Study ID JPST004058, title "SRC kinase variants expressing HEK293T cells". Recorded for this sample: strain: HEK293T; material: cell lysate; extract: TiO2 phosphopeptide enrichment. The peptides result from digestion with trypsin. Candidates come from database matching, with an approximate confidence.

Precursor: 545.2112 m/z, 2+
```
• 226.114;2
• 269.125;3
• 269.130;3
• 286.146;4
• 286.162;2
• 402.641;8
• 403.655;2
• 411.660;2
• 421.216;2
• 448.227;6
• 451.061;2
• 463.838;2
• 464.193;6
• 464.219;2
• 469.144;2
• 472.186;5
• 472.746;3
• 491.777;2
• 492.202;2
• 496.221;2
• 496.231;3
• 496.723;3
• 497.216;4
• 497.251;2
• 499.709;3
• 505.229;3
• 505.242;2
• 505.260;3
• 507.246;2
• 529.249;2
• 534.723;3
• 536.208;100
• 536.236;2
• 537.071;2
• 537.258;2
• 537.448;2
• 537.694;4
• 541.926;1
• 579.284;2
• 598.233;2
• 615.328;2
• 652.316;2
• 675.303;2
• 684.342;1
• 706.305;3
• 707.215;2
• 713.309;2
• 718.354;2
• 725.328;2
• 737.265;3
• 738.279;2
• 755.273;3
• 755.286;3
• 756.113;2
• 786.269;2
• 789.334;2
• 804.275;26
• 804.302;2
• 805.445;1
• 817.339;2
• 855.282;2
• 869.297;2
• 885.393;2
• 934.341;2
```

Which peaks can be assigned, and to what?
536.208 precursor-H2O 2+, 804.275 y5, 402.641 y5 2+, 464.193 y3, 472.186 y6-NH3 2+, 286.146 b2, 737.265 b5-H2O, 269.125 b2-NH3, 755.273 b5, 496.723 precursor-H3PO4 2+ isotope, 496.221 precursor-H3PO4 2+, 786.269 y5-H2O, 707.215 y4

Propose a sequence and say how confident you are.
ERPY[+79.9663]EC[+57.0215]R
Confidence: very likely, 95%
Alternatives: none

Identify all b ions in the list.
b2 and b5.

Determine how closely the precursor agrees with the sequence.
Since the calculated m/z is 545.2128, the error works out to -2.9 ppm.